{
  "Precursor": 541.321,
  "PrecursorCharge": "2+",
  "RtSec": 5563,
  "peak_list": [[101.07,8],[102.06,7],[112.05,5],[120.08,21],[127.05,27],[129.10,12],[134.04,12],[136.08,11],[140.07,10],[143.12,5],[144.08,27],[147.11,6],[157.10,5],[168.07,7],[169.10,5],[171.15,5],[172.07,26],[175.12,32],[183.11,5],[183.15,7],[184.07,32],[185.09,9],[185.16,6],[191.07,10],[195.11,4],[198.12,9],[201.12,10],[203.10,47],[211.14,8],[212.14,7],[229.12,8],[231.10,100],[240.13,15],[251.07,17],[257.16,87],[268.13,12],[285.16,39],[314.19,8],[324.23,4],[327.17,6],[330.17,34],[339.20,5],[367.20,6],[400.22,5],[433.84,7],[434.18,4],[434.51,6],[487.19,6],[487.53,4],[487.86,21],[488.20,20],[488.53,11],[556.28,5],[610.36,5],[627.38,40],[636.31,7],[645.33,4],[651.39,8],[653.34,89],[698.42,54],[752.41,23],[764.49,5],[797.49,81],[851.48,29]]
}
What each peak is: 175.12 is y1; 627.38 is y5; 314.19 is y5++; 698.42 is y6; 797.49 is y7; 172.07 is b1; 285.16 is b2; 400.22 is y3-NH3; 610.36 is y5-NH3; 268.13 is b2-NH3; 367.20 is b3-NH3; 144.08 is a1; 257.16 is a2; 324.23 is PIL internal; 102.06 is Imm-E
Likeliest peptide: (+57.02)-NLVAPILER - 80%

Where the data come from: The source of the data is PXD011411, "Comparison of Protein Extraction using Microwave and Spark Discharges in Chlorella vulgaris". Taxonomy: Chlorella vulgaris. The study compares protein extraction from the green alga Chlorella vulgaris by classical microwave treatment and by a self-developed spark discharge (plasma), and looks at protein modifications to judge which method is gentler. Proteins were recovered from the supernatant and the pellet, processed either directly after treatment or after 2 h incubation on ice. Conditions of this sample: material: whole cells; treatment: spark discharge; extract: pellet; time: directly processed. Proteins were cut into peptides with trypsin. These are HCD spectra acquired on Q Exactive.